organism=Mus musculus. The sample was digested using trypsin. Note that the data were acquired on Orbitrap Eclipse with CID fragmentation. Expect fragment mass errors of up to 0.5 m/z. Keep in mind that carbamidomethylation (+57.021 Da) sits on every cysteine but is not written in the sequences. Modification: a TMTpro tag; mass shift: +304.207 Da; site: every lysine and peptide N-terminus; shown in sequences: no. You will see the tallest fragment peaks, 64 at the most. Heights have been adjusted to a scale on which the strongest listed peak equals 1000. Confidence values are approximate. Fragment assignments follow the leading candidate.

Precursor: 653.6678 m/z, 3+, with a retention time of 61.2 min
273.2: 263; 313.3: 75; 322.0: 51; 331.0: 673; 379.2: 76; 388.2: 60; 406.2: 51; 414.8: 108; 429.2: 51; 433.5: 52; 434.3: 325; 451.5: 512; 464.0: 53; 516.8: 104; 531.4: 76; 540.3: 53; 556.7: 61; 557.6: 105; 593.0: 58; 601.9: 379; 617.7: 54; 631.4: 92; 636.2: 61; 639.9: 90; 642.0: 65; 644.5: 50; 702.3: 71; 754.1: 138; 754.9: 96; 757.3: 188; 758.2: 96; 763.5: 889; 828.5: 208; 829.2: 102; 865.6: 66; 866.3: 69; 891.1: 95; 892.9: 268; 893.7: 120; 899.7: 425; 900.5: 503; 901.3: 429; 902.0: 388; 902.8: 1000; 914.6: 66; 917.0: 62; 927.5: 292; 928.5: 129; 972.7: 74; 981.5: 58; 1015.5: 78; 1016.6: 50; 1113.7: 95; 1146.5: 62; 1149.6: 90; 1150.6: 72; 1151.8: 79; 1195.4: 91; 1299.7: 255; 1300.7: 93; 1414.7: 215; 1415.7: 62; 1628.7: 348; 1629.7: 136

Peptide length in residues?
Length: 14 residues.

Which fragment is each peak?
{"y4^2": 273.2, "y6^2 +DD": 388.2, "y8^2 +WA": 516.8, "y10^2 +AV": 601.9, "y13^2 +PPE": 763.5, "b1 +E": 434.3, "b2 +P": 531.4, "b5 +PEA": 828.5, "b6 +V": 927.5, "b7 +W": 1113.7, "b9 +AD": 1299.7, "b10 +D": 1414.7, "b12 +VD": 1628.7, "b13^2 +R": 892.9, "y2-18": 313.3, "y3-17": 429.2, "y8-17": 1015.5, "a1": 406.2, "y5^2 or y2": 331.0, "y7-18^2 or b5^2": 414.8, "b6 iso1": 928.5, "y8-17 iso1": 1016.6, "b9 iso1": 1300.7, "b10 iso1": 1415.7, "b12 iso1": 1629.7}

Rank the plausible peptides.
EPPEAVWADDVDRR (0.99)